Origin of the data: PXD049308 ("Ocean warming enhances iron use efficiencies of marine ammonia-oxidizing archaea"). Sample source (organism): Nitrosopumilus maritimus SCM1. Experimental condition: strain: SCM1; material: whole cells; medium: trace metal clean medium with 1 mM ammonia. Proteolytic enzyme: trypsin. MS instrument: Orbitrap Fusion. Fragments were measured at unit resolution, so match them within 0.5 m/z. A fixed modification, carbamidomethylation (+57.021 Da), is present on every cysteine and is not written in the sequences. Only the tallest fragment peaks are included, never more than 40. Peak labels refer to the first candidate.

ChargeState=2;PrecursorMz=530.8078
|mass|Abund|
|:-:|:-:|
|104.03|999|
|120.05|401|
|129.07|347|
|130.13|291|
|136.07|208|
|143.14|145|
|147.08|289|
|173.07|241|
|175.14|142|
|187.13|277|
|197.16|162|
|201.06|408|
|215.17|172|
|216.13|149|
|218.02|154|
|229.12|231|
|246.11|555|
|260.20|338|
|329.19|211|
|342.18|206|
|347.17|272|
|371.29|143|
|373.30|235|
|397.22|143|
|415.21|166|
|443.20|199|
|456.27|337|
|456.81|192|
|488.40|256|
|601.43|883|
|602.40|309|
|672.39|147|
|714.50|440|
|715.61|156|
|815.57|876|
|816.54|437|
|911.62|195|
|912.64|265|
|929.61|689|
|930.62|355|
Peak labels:
147.08,y1 +K
260.20,y2 +L
373.30,y3 +I
488.40,y4 +D
601.43,y5 +L
714.50,y6 +L
815.57,y7 +T
929.61,y8 +N
246.11,b2 +MN
347.17,b3 +T
129.07,y1-H2O
911.62,y8-H2O
912.64,y8-NH3
229.12,b2-NH3
329.19,b3-H2O
443.20,b4-NH3
218.02,a2
602.40,y5 13C
715.61,y6 13C
816.54,y7 13C
930.62,y8 13C
Sequence: MNTLLDILK (high, 99%)
Molecular formula: C47H85N11O14S; Precursor error: +1.2 ppm; Explained intensity: 61%; Bond coverage: 8 of 8; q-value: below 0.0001; From protein: Response regulator receiver protein (Nmar_0376, A9A573); Precursor neutral mass: 1059.601 Da